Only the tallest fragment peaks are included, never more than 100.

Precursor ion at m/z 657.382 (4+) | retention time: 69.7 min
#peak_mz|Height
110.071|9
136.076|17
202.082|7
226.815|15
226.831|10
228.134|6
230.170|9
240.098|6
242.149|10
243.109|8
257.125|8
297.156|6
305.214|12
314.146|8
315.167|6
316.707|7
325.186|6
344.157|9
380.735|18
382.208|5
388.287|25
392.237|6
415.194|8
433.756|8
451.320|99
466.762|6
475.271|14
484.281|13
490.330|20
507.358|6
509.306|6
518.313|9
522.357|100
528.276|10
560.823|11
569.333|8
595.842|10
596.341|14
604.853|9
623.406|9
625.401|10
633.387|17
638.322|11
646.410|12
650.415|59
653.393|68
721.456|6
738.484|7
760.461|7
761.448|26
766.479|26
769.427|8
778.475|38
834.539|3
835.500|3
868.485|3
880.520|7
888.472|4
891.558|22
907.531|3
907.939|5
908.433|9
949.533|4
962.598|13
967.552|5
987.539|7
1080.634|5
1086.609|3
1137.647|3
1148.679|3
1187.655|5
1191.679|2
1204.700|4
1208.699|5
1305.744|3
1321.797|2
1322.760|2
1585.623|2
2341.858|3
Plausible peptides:
1) K[TMTpro]GYINSLGALTGGQALQQAK[TMTpro], 95%
Elemental formula: C104[13C]14H198N28[15N]4O34
Matched intensity: 73%
Measured neutral mass: 2625.499 Da
Peak identities:
* 451.320 = y1
* 522.357 = y2
* 650.415 = y3
* 778.475 = y4
* 891.558 = y5
* 962.598 = y6
* 1204.700 = y9
* 1305.744 = y10
* 490.330 = b2
* 653.393 = b3
* 766.479 = b4
* 880.520 = b5
* 967.552 = b6
* 484.281 = b6²⁺
* 1080.634 = b7
* 1137.647 = b8
* 569.333 = b8²⁺
* 1208.699 = b9
* 604.853 = b9²⁺
* 868.485 = b15²⁺
* 633.387 = y3-NH3
* 760.461 = y4-H2O
* 761.448 = y4-NH3
* 949.533 = b6-H2O
* 475.271 = b6-H2O²⁺
* 560.823 = b8-NH3²⁺
* 1191.679 = b9-NH3
* 595.842 = b9-H2O²⁺
* 596.341 = b9-NH3²⁺
* 625.401 = a3
* 738.484 = a4
* 202.082 = internal-NS
* 228.134 = internal-IN
* 242.149 = internal-LQ
* 243.109 = internal-GGQ
* 257.125 = internal-QQ
* 297.156 = internal-INS-H2O
* 314.146 = internal-GGQA
* 315.167 = internal-INS
* 344.157 = internal-TGGQ
* 136.076 = imm Y
* 305.214 = tag ion

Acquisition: For digestion, trypsin was used. The mass spectrometer used for acquisition was Orbitrap Fusion Lumos.